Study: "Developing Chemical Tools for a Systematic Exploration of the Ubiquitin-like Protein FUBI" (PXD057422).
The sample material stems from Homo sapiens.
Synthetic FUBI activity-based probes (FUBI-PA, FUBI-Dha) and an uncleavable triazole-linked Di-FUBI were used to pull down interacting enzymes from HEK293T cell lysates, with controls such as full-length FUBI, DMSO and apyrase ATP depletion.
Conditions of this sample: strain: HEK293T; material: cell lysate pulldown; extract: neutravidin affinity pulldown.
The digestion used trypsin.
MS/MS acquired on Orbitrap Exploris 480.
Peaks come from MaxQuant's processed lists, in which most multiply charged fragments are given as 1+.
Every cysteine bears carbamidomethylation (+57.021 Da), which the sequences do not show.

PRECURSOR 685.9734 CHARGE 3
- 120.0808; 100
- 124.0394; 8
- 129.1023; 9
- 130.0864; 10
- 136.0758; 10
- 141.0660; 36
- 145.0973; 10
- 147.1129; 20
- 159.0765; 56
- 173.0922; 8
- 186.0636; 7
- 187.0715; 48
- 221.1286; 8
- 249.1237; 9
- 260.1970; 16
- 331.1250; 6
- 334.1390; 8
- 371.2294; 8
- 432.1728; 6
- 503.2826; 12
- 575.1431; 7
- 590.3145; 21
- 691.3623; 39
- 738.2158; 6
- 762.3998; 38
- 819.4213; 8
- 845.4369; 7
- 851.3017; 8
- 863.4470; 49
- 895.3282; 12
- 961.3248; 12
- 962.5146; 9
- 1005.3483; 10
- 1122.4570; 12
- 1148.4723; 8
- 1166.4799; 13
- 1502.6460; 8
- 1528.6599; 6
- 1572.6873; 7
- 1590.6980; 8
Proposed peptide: not identified
Precursor neutral mass: 2054.898 Da